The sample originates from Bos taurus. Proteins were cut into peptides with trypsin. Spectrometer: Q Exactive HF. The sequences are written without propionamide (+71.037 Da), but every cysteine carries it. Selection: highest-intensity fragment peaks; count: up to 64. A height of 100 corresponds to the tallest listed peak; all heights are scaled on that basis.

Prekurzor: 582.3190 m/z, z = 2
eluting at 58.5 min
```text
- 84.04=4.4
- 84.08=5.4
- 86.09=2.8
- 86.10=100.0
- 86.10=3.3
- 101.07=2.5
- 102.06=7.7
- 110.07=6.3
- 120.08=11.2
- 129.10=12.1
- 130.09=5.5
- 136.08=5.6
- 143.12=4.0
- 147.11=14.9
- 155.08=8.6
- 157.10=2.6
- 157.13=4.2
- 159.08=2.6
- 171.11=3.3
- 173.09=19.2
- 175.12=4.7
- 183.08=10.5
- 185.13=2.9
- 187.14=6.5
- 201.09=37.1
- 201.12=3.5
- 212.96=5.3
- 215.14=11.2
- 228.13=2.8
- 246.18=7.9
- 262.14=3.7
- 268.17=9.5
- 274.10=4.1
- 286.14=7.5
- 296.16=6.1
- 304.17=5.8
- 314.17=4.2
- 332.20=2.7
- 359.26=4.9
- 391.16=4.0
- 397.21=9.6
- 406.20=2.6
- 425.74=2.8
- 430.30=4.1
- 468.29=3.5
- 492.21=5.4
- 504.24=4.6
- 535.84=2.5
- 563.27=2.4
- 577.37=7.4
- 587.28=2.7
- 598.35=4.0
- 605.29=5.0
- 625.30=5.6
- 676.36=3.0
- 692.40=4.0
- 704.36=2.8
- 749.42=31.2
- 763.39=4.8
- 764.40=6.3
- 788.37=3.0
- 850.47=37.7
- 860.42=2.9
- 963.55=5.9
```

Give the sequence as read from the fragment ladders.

Precursor (2+) at m/z 582.3190: neutral mass 1162.623 Da.

y series, reading in from the C-terminus, initial value water plus a proton (19.018):
y1 147.11: +128.09 = K
y2 246.18: +99.07 = V
y3 359.26: +113.08 = L/I
y4 430.30: +71.04 = A
y5 577.37: +147.07 = F
y6 692.40: +115.03 = D
y7 749.42: +57.02 = G
y8 850.47: +101.05 = T
y9 963.55: +113.08 = L/I
Beyond the last y ion, up to the whole peptide (MH+): 200.08 = maybe A + E; order not shown

The b ions, taken from the N-terminus, build up from a proton (1.007):
b2 201.09: +200.08 = maybe A + E; order not shown
b3 314.17: +113.08 = L/I

Putting the steps together: <200.08>LTGDFALVK. This is not a full sequence. Any L could be I.

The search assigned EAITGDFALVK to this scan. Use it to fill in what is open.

EA weighs 200.080, for the gap of 200.08.
The peptide's calculated mass is 1162.623 Da.

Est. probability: 0.99
Fragment ions: 84.04 Imm-E-H2O | 84.08 Imm-K-NH3 | 86.10 Imm-L/I | 102.06 a1+ | 120.08 Imm-F | 129.10 y1-H2O+ | 130.09 y1-NH3+ | 147.11 y1+ | 157.13 int AI-CO | 159.08 int TG | 173.09 a2+ | 183.08 b2-H2O+ | 185.13 int AI | 187.14 int IT-CO | 201.09 b2+ | 215.14 int IT | 246.18 y2+ | 274.10 int TGD | 296.16 b3-H2O+ | 314.17 b3+ | 332.20 int FAL | 359.26 y3+ | 391.16 int GDFA | 397.21 b4-H2O+ | 425.74 y8++ | 430.30 y4+ | 577.37 y5+ | 692.40 y6+ | 749.42 y7+ | 850.47 y8+ | 963.55 y9+